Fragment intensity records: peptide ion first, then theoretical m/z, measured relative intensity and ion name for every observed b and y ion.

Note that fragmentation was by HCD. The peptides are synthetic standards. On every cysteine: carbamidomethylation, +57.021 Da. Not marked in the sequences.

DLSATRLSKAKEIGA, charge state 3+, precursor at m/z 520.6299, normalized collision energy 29
- 147.076 2 y2
- 229.118 14 b2
- 316.150 2 b3
- 587.351 5 y11^2
- 588.335 3 y6
- 622.870 15 y12^2
- 666.386 100 y13^2
- 707.407 2 b13^2

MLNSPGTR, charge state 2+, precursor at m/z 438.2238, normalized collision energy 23
- 245.132 37 b2
- 316.162 2 y6^2
- 333.188 1 y3
- 359.175 9 b3
- 372.704 5 y7^2
- 430.241 24 y4
- 446.207 6 b4
- 517.273 21 y5
- 631.316 100 y6
- 744.400 19 y7

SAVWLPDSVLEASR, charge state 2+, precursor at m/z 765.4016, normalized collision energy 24
- 159.076 3 b2
- 258.145 9 b3
- 333.188 2 y3
- 444.224 19 b4
- 462.231 1 y4
- 487.251 7 y9^2
- 543.793 3 y10^2
- 557.308 20 b5
- 575.315 2 y5
- 636.833 2 y11^2
- 761.415 3 y7
- 876.442 2 y8
- 955.488 1 b9
- 973.495 100 y9
- 1086.579 16 y10
- 1272.658 9 y11

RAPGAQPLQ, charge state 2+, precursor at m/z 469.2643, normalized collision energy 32
- 147.076 36 y1
- 227.132 4 b5^2
- 228.146 4 b2
- 260.160 7 y2
- 291.161 10 b6^2
- 339.688 6 b7^2
- 357.213 17 y3
- 382.220 5 b4
- 453.257 18 b5
- 581.315 100 b6
- 678.368 1 b7
- 710.383 1 y7
- 791.452 21 b8

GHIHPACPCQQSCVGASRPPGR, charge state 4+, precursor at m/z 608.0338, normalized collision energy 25
- 195.088 13 b2
- 307.164 7 b6^2
- 387.179 38 b7^2
- 445.231 14 b4
- 515.721 18 b9^2
- 528.772 16 y10^2
- 552.928 100 y15^3
- 572.288 79 y11^2
- 579.750 16 b10^2
- 606.271 30 y16^3
- 613.320 13 b6
- 636.317 66 y12^2
- 643.779 18 b11^2
- 662.301 21 y18^3
- 687.296 6 b12^2
- 700.347 74 y13^2
- 707.988 6 y19^3
- 745.682 12 y20^3
- 773.351 38 b7
- 780.362 11 y14^2
- 828.888 68 y15^2
- 1030.435 6 b9

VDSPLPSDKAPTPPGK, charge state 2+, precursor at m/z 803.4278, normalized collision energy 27
- 147.113 2 y1
- 215.103 5 b2
- 301.187 11 y3
- 302.135 10 b3
- 398.240 75 y4
- 399.187 11 b4
- 499.287 2 y5
- 512.271 21 b5
- 547.796 40 y11^2
- 596.340 11 y6
- 604.338 5 y12^2
- 609.324 1 b6
- 652.864 43 y13^2
- 667.377 7 y7
- 696.380 100 y14^2
- 701.864 1 b14^2
- 753.894 8 y15^2
- 795.472 10 y8
- 811.383 3 b8
- 910.499 3 y9
- 939.478 2 b9
- 997.531 6 y10
- 1010.515 9 b10
- 1094.584 94 y11
- 1107.568 1 b11
- 1207.668 5 y12
- 1208.616 35 b12
- 1304.721 4 y13